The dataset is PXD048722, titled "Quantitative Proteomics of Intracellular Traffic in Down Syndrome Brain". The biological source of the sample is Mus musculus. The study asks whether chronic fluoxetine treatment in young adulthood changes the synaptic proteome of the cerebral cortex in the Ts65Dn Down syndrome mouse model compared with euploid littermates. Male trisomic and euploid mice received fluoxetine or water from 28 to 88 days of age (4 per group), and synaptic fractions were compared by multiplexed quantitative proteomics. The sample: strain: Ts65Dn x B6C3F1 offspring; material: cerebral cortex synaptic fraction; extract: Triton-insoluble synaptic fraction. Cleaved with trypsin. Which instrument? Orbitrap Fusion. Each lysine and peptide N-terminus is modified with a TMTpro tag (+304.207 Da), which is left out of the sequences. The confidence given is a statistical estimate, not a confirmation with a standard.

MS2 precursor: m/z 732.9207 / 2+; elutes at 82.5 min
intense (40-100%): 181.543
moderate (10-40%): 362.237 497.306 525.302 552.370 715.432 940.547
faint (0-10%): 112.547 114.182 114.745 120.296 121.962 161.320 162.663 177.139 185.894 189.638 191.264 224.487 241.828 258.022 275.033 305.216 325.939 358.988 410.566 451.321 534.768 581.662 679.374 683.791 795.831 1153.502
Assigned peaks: y1 +K (451.321), y2 +T (552.370), y3 +Y (715.432), y6 +PGA (940.547), b1 +G (362.237), b2 +Y (525.302), b4 +PG (679.374), a2 (497.306), whole tag (305.216)
Potential peptides:
* GYPGAYTK - 0.99
PTMs: only the fixed ones
Calculated monoisotopic mass: 1463.8270 Da
Matched intensity: 39%
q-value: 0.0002
From protein: Trifunctional purine biosynthetic protein adenosine-3 (Gart, Q64737)
Species: Mus musculus